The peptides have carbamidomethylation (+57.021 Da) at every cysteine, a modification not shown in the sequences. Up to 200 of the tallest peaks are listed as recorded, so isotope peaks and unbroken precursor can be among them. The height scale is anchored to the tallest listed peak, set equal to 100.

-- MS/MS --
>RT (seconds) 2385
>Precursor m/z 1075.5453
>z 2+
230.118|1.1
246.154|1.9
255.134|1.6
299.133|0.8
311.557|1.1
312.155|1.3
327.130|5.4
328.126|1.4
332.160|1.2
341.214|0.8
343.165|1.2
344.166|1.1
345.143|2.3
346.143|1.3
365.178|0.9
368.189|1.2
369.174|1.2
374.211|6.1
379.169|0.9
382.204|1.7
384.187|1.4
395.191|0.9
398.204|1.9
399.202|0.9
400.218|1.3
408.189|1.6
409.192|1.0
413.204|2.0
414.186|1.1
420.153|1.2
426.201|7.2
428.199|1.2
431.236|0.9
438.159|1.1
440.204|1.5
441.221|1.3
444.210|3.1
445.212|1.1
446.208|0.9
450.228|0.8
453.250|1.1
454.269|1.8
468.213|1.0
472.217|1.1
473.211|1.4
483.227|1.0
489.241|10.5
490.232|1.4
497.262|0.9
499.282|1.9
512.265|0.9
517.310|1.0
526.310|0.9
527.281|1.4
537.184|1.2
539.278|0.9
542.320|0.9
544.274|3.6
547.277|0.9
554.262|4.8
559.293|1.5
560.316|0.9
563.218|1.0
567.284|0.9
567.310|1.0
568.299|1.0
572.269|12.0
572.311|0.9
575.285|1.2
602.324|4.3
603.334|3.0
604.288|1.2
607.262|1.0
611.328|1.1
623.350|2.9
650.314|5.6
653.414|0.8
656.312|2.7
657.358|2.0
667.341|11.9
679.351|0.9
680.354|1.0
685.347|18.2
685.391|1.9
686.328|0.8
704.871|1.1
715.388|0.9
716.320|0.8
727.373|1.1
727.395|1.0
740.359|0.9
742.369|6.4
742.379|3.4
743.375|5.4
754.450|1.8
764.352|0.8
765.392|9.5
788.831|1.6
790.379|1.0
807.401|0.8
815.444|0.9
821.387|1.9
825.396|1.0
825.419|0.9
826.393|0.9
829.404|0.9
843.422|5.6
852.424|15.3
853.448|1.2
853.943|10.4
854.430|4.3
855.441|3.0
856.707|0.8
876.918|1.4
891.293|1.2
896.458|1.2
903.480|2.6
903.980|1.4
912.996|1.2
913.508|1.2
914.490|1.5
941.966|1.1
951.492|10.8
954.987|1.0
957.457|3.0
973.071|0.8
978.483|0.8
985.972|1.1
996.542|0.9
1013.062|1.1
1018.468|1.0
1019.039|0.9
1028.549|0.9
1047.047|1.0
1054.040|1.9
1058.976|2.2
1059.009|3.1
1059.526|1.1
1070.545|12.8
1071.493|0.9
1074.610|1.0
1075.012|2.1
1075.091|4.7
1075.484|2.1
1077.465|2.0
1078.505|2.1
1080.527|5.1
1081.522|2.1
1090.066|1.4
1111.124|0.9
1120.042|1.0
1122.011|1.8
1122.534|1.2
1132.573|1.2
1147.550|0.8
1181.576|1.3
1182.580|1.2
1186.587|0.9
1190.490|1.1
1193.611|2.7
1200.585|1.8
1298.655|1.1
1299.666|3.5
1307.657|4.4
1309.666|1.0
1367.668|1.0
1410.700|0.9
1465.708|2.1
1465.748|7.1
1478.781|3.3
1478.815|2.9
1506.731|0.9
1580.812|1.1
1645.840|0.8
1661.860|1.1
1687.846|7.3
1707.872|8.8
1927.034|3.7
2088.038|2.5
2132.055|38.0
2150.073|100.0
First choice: DAGTVQLGTNLEVSYIDQAR
Estimated confidence: high
Not ruled out: -
Mods: none
Backbone bonds with an ion: 15 of 19
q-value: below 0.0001
Organism: Caulobacter vibrioides
Residues whose order the peaks leave open: D1-T4, A19-R20
Assignments: 246.154 [y2]; 327.130 [b4-18]; 345.143 [b4]; 374.211 [y3]; 400.218 [internal-QLGT]; 426.201 [b5-18]; 444.210 [b5]; 445.212 [b5 isotope]; 472.217 [y4-17]; 489.241 [y4]; 544.274 [a6]; 554.262 [b6-18]; 572.269 [b6]; 602.324 [y5]; 657.358 [a7]; 667.341 [b7-18]; 685.347 [b7]; 742.369 [b8]; 743.375 [b8 isotope]; 765.392 [y6]; 825.419 [b9-18]; 843.422 [b9]; 852.424 [y7]; 853.943 [y15(2+)]; 903.480 [y16(2+)]; 903.980 [y16(2+) isotope]; 951.492 [y8]; 957.457 [b10]; 1070.545 [b11]; 1080.527 [y9]; 1081.522 [y9 isotope]; 1181.576 [b12-18]; 1182.580 [b12-18 isotope]; 1193.611 [y10]; 1298.655 [b13]; 1307.657 [y11]; 1367.668 [b14-18]; 1465.748 [y13]; 1661.860 [b16]; 2150.073 [prec]

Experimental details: The origin of the sample is Caulobacter vibrioides NA1000. Sample conditions: strain: NA1000; material: whole cells. Proteins were subjected to digestion with trypsin. Mass spectrometer used: timsTOF Pro.